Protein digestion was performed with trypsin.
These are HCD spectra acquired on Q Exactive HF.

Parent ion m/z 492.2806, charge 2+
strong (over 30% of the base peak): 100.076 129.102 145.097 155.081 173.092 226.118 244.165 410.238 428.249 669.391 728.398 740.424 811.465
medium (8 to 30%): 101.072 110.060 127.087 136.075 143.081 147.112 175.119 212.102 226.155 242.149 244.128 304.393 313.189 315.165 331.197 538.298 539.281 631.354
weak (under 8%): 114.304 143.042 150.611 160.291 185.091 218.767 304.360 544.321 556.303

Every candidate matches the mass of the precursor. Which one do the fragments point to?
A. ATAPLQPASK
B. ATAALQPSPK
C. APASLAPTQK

Candidate B. Matched b and y fragment ions: 5 for A, 11 for B and 1 for C.

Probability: 99%
Peak identities: 147.112 = y(1) +K, 244.165 = y(2) +P, 331.197 = y(3) +S, 669.391 = y(6) +LQP, 740.424 = y(7) +A, 811.465 = y(8) +A, 173.092 = b(2) +AT, 244.128 = b(3) +A, 315.165 = b(4) +A, 428.249 = b(5) +L, 556.303 = b(6) +Q, 129.102 = y(1)-H2O, 226.155 = y(2)-H2O, 313.189 = y(3)-H2O, 155.081 = b(2)-H2O, 226.118 = b(3)-H2O, 410.238 = b(5)-H2O, 538.298 = b(6)-H2O, 539.281 = b(6)-NH3, 145.097 = a(2), 143.081 = int(AA), 185.091 = int(PS), 242.149 = int(LQ), 101.072 = imm. Q